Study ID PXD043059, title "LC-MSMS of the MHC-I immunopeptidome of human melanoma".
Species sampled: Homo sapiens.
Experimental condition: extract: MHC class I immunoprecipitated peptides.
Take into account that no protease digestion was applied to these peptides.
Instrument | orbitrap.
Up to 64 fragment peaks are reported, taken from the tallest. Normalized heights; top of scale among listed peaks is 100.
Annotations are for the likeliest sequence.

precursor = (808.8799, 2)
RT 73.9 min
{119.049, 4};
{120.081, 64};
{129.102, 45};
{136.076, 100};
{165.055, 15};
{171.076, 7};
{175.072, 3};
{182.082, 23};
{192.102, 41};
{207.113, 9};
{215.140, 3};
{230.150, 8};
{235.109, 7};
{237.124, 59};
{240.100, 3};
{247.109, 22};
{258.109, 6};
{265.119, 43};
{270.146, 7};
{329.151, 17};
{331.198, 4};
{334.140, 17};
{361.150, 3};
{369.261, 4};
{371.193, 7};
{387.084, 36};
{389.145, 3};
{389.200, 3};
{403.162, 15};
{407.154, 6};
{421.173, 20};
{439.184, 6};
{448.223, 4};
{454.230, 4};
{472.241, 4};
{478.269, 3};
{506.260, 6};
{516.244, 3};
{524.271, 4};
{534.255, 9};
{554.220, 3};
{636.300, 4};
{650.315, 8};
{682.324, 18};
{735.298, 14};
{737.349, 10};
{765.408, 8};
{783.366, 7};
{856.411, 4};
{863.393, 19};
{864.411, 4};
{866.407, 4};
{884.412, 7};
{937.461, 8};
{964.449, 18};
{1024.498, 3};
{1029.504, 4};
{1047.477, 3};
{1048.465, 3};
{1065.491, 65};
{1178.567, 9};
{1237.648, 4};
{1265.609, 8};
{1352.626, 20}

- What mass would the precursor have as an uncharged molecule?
  Take the m/z, subtract 1.00728, multiply what remains by 2, and you get 1615.745 Da.

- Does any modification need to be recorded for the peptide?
  The answer is no.

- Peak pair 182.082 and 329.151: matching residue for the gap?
  The match is phenylalanine (F): gap 147.069, residue mass 147.068.

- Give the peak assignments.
  182.082 y1; 329.151 y2; 735.298 y6; 863.393 y7; 964.449 y8; 1065.491 y9; 1178.567 y10; 1265.609 y11; 1352.626 y12; 265.119 b2; 439.184 b4; 1047.477 y9-H2O; 1048.465 y9-NH3; 247.109 b2-H2O; 334.140 b3-H2O; 421.173 b4-H2O; 534.255 b5-H2O; 506.260 b9-H2O++; 636.300 b12-NH3++; 237.124 a2; 175.072 internal-SS; 207.113 internal-SF-CO; 215.140 internal-IT; 230.150 internal-TK; 235.109 internal-SF; 331.198 internal-TTK; 407.154 internal-FGDS; 448.223 internal-KFGD; 478.269 internal-TTKF; 120.081 Imm-F; 136.076 Imm-Y

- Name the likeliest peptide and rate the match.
  YTSSITTKFGDSFY - 99%

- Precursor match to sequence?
  The calculated m/z equals 808.8776; accordingly, the error equals +2.9 ppm.